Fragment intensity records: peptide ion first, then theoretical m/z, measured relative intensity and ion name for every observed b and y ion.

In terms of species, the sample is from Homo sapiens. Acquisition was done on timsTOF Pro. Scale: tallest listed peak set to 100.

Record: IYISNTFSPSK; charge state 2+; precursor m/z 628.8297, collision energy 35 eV
- 331.198 (74) [y3]
- 418.230 (26) [y4]
- 477.271 (100) [b4]
- 565.298 (54) [y5]
- 666.346 (49) [y6]
- 780.389 (35) [y7]
- 867.421 (83) [y8]
- 980.505 (82) [y9]
- 1143.568 (36) [y10]

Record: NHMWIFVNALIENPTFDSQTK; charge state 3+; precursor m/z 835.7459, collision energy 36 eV
- 415.194 (80) [b6^2+]
- 462.227 (100) [y8^2+]
- 463.251 (49) [y4]
- 464.729 (51) [b7^2+]
- 519.249 (64) [y9^2+]
- 521.750 (63) [b8^2+]
- 557.269 (66) [b9^2+]
- 569.229 (93) [b4]
- 578.278 (71) [y5]
- 613.811 (87) [b10^2+]
- 670.353 (75) [b11^2+]
- 682.313 (40) [b5]
- 696.854 (86) [y12^2+]
- 725.346 (36) [y6]
- 829.381 (37) [b6]
- 912.462 (86) [y16^2+]
- 923.447 (93) [y8]
- 928.450 (25) [b7]
- 1037.490 (30) [y9]
- 1042.493 (75) [b8]
- 1113.530 (52) [b9]
- 1127.564 (49) [y19^2+]
- 1166.532 (47) [y10]
- 1226.614 (37) [b10]
- 1279.616 (59) [y11]

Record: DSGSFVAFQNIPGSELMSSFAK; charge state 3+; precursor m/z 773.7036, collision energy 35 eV
- 494.188 (64) [b5]
- 577.282 (100) [y11^2+]
- 593.257 (73) [b6]
- 664.294 (74) [b7]
- 670.323 (53) [y6]
- 783.407 (45) [y7]
- 811.362 (36) [b8]
- 912.450 (26) [y8]
- 913.461 (21) [y17^2+]
- 939.421 (57) [b9]
- 1053.464 (21) [b10]
- 1056.503 (16) [y10]
- 1153.556 (33) [y11]
- 1166.548 (67) [b11]

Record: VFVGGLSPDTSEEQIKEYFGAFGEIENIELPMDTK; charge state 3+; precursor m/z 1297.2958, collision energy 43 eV
- 573.340 (60) [b6]
- 591.281 (100) [y5]
- 660.372 (64) [b7]
- 704.365 (38) [y6]
- 1037.495 (32) [y18^2+]
- 1064.018 (37) [b19^2+]
- 1201.581 (34) [b22^2+]
- 1294.613 (44) [b24^2+]
- 1415.678 (54) [y24^2+]
- 1650.303 (31) [b30^2+]

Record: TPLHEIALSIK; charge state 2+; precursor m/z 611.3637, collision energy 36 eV
- 312.192 (38) [b3]
- 347.229 (46) [y3]
- 449.251 (21) [b4]
- 460.313 (40) [y4]
- 531.350 (54) [y5]
- 578.293 (100) [b5]
- 644.434 (26) [y6]
- 691.377 (6) [b6]
- 762.414 (44) [b7]
- 773.477 (12) [y7]
- 875.499 (75) [b8]
- 910.536 (26) [y8]
- 962.531 (46) [b9]
- 1075.615 (20) [b10]

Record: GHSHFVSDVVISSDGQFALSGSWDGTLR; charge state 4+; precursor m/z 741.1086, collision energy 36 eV
- 434.191 (100) [b8^2+]
- 446.272 (14) [y4]
- 483.725 (83) [b9^2+]
- 533.259 (50) [b10^2+]
- 561.299 (63) [y5]
- 566.247 (42) [b5]
- 589.801 (66) [b11^2+]
- 665.315 (47) [b6]
- 734.347 (44) [b14^2+]
- 747.378 (50) [y6]
- 834.410 (52) [y7]
- 867.374 (24) [b8]
- 891.432 (13) [y8]
- 892.416 (28) [y17^2+]
- 966.443 (38) [b9]
- 978.464 (41) [y9]
- 1065.511 (63) [b10]
- 1091.548 (44) [y10]